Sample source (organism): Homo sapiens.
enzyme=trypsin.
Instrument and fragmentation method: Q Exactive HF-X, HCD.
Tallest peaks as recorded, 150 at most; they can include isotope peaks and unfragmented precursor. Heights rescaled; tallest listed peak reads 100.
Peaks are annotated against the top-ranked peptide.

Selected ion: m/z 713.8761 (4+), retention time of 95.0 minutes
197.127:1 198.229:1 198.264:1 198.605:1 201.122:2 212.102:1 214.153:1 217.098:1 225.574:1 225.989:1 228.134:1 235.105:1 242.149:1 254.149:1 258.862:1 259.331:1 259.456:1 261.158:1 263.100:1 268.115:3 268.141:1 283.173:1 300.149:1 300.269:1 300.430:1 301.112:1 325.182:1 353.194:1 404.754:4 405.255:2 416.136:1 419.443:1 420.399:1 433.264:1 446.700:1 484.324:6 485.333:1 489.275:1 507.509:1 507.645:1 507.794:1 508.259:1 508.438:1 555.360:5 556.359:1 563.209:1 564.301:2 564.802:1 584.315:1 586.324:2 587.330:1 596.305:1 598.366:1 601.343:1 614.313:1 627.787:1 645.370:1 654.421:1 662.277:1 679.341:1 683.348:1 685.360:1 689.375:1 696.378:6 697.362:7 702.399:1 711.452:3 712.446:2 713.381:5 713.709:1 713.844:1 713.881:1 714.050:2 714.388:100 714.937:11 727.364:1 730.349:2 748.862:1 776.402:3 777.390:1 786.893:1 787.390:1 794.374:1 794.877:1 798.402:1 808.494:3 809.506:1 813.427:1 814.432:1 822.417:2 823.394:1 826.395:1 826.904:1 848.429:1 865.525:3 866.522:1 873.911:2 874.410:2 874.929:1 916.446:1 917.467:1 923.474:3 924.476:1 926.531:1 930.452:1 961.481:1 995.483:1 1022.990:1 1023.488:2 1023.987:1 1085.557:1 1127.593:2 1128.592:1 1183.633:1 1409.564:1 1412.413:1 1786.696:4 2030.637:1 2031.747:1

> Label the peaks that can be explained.
y4 = 484.324, y5 = 555.360, y6 = 654.421, y7 = 711.452, y8 = 808.494, y8 2+ = 404.754, y9 = 865.525, y9 2+ = 433.264, b2 = 263.100, b5 = 563.209, b6 = 662.277, b13 2+ = 730.349, b14 2+ = 786.893, b15 2+ = 822.417, b16 2+ = 873.911, b17 2+ = 930.452, b19 2+ = 1022.990, a2 = 235.105, int(GPG) = 212.102, int(GVA) = 228.134, int(PGV) = 254.149, int(DGQ) = 301.112, y8 2+ iso1 = 405.255, y5 iso1 = 556.359, b14 2+ iso1 = 787.390, y9 iso1 = 866.522, b16 2+ iso1 = 874.410, b19 2+ iso1 = 1023.488, b19 2+ iso2 = 1023.987

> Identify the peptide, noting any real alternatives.
FDDGQVPEHLLHALACLQGPGVAPVLR
Probability correct: 99%

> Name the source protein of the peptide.
DALR anticodon-binding domain-containing protein 3 (DALRD3, Q5D0E6), residues 51 to 77.